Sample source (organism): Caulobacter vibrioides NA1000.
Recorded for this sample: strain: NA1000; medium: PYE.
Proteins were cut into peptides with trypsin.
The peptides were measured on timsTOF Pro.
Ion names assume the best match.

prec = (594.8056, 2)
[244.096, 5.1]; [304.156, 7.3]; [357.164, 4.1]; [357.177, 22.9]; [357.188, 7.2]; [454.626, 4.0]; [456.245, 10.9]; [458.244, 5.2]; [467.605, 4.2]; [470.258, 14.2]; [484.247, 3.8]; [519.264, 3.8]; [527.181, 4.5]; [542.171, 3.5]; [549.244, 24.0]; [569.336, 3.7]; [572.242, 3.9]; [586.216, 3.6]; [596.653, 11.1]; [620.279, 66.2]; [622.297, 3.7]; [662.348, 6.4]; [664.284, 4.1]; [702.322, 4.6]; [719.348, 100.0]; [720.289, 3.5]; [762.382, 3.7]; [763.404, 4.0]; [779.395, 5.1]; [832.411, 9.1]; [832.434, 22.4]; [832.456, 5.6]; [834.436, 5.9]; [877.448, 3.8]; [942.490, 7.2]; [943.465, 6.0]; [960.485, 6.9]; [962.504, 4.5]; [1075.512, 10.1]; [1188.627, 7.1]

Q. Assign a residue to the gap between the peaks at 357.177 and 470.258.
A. The spacing of 113.081 matches leucine or isoleucine (L/I), whose residue mass is 113.084.

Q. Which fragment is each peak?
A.
304.16,y2 +ER
549.24,y4 +NM
620.28,y5 +A
719.35,y6 +V
832.43,y7 +I
960.49,y8 +Q
1075.51,y9 +D
357.18,b3 +IDQ
470.26,b4 +I
569.34,b5 +V
702.32,y6-NH3
942.49,y8-H2O
943.47,y8-NH3
456.25,int. DQIV

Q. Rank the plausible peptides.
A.
1. IDQIVANMER (0.99)

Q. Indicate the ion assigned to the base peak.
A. m/z 719.348: y6, the last 6 residues (VANMER), charge 1+.

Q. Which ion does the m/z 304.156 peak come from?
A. Peak m/z 304.156 -> y2: the last 2 residues (ER), charge 1+.

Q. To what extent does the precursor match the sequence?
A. Error in ppm: -0.2 (calculated m/z 594.8057).